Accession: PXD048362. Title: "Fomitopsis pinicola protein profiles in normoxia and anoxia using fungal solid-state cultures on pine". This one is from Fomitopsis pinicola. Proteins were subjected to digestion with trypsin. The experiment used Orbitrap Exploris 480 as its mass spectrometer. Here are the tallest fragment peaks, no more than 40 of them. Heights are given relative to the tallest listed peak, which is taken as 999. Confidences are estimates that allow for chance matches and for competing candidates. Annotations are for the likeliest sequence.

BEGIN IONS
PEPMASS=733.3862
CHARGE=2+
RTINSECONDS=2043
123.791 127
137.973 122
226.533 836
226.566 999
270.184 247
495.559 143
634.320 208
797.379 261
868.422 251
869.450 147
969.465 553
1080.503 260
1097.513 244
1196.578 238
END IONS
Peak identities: y7+ at 634.320, y8+ at 797.379, y9+ at 868.422, y10+ at 969.465, y11+ at 1097.513, y12+ at 1196.578, b3+ at 270.184, y11-NH3+ at 1080.503
Suggested sequence: VGIVQTAYANGGSTK, highly likely
PTMs: none; Elemental formula: C63H104N18O22; Monoisotopic mass: 1464.7573 Da; Precursor error: +0.4 ppm; Matched intensity: 49%; Backbone bonds with an ion: 6 of 14; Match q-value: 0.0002; Neutral mass: 1464.758 Da